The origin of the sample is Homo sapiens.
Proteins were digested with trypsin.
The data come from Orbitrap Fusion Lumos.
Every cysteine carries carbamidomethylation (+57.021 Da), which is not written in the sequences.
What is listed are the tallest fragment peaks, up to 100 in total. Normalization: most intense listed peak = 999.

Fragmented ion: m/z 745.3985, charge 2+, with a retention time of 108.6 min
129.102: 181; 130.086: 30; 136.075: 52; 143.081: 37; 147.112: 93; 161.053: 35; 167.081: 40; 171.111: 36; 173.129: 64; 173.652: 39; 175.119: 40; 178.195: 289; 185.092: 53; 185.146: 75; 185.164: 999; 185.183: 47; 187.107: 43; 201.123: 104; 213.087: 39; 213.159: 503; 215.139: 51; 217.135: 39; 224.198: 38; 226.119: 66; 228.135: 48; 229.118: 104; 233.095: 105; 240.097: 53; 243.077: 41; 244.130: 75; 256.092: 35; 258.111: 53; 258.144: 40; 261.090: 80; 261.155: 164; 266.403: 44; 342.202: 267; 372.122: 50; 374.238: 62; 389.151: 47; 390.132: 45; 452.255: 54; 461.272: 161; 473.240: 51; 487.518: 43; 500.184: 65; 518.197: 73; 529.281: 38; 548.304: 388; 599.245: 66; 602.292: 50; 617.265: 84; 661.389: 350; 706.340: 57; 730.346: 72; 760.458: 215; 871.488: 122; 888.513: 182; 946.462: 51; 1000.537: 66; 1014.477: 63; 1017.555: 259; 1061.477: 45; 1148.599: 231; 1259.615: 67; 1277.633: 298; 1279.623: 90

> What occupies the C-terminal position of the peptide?
Lysine, i.e. K.

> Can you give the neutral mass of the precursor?
Taking the proton mass 1.00728 off the m/z and then multiplying by 2 gives 1488.782 Da.

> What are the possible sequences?
#1 LVEMEQVLSSLNK | confident

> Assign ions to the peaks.
a(2) at 185.164, b(2) at 213.159, y(5) at 548.304, y(6) at 661.389, y(11) at 1277.633, b(3) at 342.202, y(9) at 1017.555, y(10) at 1148.599, y(7) at 760.458, y(8) at 888.513, y(1)-18 at 129.102, y(2) at 261.155, y(4) at 461.272, y(8)-17 at 871.488, internal-EM-28 at 233.095, internal-LS at 201.123, internal-VE at 229.118, y(1) at 147.112, internal-EM at 261.090, y(2)-17 at 244.130, b(6) at 730.346, y(11)-18 at 1259.615, y(9)-17 at 1000.537, internal-LS-28 at 173.129, y(3) at 374.238, b(4) at 473.240, b(5) at 602.292, internal-EME-18 at 372.122, internal-QV at 228.135, internal-MEQ at 389.151, internal-EME at 390.132, y(1)-17 at 130.086

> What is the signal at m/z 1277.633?
The annotation at m/z 1277.633 is y(11), which stands for the last 11 residues (EMEQVLSSLNK), charge 1+.